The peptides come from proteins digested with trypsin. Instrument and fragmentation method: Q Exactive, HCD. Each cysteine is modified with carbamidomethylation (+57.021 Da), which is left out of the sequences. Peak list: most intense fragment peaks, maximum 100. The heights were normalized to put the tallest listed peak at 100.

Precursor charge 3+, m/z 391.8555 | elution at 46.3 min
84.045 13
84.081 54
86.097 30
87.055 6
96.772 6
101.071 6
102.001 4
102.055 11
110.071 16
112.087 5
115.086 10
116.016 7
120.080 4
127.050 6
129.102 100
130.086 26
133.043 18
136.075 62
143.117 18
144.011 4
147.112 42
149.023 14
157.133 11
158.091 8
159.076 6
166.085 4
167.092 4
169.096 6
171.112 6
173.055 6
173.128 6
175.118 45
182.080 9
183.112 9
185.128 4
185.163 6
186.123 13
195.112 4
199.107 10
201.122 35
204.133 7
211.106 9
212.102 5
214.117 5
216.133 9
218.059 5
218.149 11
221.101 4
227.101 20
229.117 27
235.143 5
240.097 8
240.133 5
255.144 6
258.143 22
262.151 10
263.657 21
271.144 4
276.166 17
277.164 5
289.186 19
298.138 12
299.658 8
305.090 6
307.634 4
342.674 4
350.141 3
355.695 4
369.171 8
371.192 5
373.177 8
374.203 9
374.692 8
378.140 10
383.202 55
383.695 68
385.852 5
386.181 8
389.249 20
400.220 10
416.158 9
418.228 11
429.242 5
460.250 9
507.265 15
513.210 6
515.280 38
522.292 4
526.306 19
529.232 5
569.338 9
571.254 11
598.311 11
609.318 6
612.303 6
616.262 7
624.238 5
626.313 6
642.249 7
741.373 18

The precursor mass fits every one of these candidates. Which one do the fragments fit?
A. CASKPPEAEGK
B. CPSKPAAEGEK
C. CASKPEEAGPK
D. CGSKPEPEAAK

D. Counting the matched b and y ions gives 4 for A, 3 for B, 2 for C and 11 for D.

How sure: 99%
Peak identities: y1 at 147.112 | y2 at 218.149 | y3 at 289.186 | y4 at 418.228 | y5 at 515.280 | y5^2 at 258.143 | y7 at 741.373 | y7^2 at 371.192 | y10^2 at 507.265 | b2 at 218.059 | b3 at 305.090 | y1-18 at 129.102 | y1-17 at 130.086 | y2-17 at 201.122 | y4-18 at 400.220 | y6-18 at 626.313 | b4-17 at 416.158 | b5-17 at 513.210 | b6-17 at 642.249 | a1 at 133.043 | prec-18^3 at 385.852 | prec-17^3 at 386.181 | internal-PEA at 298.138 | immonium E-18 at 84.045 | immonium K-17 at 84.081 | immonium E at 102.055